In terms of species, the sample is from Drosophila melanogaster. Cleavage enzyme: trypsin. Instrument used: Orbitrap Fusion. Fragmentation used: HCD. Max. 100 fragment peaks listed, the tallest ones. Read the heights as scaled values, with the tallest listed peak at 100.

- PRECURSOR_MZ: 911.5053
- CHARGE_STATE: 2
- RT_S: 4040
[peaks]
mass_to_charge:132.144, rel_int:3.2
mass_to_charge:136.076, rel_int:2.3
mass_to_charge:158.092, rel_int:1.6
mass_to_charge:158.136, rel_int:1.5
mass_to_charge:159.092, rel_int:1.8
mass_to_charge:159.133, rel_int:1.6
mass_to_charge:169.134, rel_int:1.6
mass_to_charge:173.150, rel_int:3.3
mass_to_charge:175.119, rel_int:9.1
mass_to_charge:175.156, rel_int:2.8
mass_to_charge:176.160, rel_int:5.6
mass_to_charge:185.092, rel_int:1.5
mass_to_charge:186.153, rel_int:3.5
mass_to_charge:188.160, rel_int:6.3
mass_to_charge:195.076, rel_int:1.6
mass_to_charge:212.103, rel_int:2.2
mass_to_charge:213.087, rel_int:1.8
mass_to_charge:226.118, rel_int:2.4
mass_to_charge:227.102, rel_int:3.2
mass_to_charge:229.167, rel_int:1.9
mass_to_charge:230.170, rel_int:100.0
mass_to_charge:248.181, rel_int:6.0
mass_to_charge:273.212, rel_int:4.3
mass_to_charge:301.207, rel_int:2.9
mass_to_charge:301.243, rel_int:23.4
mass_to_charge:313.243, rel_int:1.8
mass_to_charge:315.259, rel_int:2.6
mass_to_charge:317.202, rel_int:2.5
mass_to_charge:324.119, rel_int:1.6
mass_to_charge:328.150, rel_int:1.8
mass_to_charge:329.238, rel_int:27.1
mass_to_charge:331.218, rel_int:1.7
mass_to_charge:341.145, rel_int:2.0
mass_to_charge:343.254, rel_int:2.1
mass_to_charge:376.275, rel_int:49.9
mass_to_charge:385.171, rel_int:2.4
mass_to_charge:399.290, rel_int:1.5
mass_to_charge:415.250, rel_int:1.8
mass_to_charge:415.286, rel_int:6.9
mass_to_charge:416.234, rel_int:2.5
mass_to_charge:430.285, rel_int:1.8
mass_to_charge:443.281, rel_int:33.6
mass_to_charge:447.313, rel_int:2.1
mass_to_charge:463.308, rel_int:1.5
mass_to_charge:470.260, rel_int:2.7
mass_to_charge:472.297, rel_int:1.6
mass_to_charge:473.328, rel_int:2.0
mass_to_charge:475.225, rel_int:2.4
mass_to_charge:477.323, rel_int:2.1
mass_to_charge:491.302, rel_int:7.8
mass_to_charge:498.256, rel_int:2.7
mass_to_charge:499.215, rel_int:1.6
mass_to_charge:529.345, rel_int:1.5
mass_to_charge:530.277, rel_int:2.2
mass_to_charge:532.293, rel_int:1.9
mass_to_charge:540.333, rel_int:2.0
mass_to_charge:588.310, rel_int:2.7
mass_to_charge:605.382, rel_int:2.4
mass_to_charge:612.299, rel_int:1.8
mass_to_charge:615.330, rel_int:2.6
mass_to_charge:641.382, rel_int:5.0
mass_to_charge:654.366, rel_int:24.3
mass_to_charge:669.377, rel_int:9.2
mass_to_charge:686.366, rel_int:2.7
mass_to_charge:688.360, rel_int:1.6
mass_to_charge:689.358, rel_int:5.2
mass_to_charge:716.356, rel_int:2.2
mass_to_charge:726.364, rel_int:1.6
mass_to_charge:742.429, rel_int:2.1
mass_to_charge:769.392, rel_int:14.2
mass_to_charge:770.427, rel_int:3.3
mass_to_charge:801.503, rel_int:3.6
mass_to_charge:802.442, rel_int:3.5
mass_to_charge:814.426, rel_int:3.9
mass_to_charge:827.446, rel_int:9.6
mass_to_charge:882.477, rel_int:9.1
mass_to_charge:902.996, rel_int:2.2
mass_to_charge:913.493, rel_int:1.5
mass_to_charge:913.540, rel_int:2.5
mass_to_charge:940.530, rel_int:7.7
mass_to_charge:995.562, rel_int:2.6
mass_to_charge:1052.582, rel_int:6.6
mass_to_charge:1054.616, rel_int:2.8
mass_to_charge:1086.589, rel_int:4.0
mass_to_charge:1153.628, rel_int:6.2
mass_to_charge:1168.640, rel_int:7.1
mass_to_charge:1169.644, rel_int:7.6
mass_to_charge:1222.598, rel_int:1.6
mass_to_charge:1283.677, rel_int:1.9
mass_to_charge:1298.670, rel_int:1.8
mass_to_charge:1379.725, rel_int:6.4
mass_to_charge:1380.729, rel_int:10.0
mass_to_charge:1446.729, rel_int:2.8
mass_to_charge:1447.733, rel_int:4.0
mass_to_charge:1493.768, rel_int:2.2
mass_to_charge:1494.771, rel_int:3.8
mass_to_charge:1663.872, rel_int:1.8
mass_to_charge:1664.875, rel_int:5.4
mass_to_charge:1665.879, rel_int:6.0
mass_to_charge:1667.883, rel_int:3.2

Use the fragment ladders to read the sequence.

Charge 2+ and m/z 911.5053 put the neutral mass of the precursor at 1820.996 Da.

y series, C-terminal end first, starting from the mass of water plus a proton (19.018):
y1 376.275: +357.257 = K(+229.16)
y2 491.302: +115.027 = D
y3 654.366: +163.064 = Y
y4 769.392: +115.026 = D
y5 882.477: +113.085 = L/I
y6 995.562: +113.085 = L/I
y7 1052.582: +57.020 = G
y8 1153.628: +101.046 = T
y10 1379.725: +226.097 = a gap that could be E + P
y11 1493.768: +114.043 = N
The whole peptide (MH+) lies 328.24 above the last y ion, matching V with the terminal +229.16

b ions in order from the N-terminus, measured from a proton (1.007):
b1 329.238: +328.231 = V with the terminal +229.16
b2 443.281: +114.043 = N
b3 540.333: +97.052 = P
b4 669.377: +129.044 = E
b5 770.427: +101.050 = T
b6 827.446: +57.019 = G
b7 940.530: +113.084 = L/I
b9 1168.640: +228.110 = a gap that could be D + L/I, or E + V, or M + P
b11 1446.729: +278.089 = a gap that could be D + Y, or F + M, or M + M(+15.99)
MH+ - H2O - last b ion: 357.26 = K(+229.16)

(+229.16)-VNPETGIIDYDK(+229.16), calculated mass 1820.993 Da, is the peptide that was matched. Note that the steps do not separate L from I.

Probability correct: 99%
Assigned peaks: 376.28 y1, 491.30 y2, 654.37 y3, 769.39 y4, 882.48 y5, 995.56 y6, 1052.58 y7, 1153.63 y8, 1379.73 y10, 1493.77 y11, 329.24 b1, 443.28 b2, 540.33 b3, 669.38 b4, 770.43 b5, 827.45 b6, 940.53 b7, 1168.64 b9, 1446.73 b11, 301.24 a1, 415.29 a2, 641.38 a4, 742.43 a5, 903.00 precursor-NH3^2, 212.10 internal NP, 227.10 internal PE, 328.15 internal PET, 341.15 internal NPE, 385.17 internal PETG, 498.26 internal PETGI, 136.08 immonium Y, 230.17 whole tag, 1169.64 b9 isotope, 1380.73 y10 isotope, 1447.73 b11 isotope, 1494.77 y11 isotope